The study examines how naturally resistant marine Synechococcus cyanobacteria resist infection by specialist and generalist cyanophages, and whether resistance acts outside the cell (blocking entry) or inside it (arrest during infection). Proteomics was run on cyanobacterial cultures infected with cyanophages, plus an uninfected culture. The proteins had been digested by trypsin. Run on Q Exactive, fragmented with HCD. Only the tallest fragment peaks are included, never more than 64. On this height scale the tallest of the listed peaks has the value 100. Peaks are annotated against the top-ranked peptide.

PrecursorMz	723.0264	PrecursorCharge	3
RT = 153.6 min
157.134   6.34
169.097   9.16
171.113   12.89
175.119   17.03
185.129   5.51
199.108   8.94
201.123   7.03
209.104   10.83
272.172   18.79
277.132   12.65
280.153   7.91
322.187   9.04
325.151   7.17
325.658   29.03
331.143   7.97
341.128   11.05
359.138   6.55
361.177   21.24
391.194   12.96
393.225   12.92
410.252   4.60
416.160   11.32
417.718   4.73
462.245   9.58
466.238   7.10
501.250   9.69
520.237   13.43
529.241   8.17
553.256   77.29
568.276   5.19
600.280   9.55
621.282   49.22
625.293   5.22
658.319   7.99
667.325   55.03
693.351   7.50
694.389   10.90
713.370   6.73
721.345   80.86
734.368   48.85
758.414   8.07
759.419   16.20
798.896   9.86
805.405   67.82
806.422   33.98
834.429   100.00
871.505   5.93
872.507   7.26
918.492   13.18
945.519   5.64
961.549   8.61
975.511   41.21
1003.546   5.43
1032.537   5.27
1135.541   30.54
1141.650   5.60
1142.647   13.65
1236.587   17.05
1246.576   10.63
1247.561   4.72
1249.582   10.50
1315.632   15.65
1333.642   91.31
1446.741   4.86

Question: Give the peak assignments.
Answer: 834.429 = b(8) | 1333.642 = y(12) | 721.345 = b(7) | 553.256 = b(5) | 805.405 = y(7) | 667.325 = y(12)++ | 621.282 = y(5) | 734.368 = y(6) | 975.511 = y(9) | 1135.541 = y(10) | 325.658 = b(6)++ | 361.177 = b(7)++ | 1236.587 = y(11) | 175.119 = y(1) | 1315.632 = y(12)-H2O | 520.237 = y(4) | 918.492 = y(8) | 391.194 = y(3) | 393.225 = b(4) | 171.113 = int. GL | 277.132 = b(5)++ | 416.160 = int. PTC(cam)G | 341.128 = int. PTC(cam)-H2O | 209.104 = b(2) | 1249.582 = b(12) | 600.280 = int. PTC(cam)GLA | 169.097 = int. PA | 322.187 = b(3) | 199.108 = int. PT | 529.241 = int. PTC(cam)GL | 658.319 = y(12)-H2O++ | 331.143 = int. C(cam)GL | 693.351 = a(7) | 359.138 = int. PTC(cam) | 157.134 = int. AI-CO | 185.129 = int. AI | 1032.537 = b(10) | 625.293 = b(12)++ | 568.276 = y(10)++ | 417.718 = b(8)++

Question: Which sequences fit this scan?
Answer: HAIAC(cam)PALPTC(cam)GLAITESER (prob. 0.99)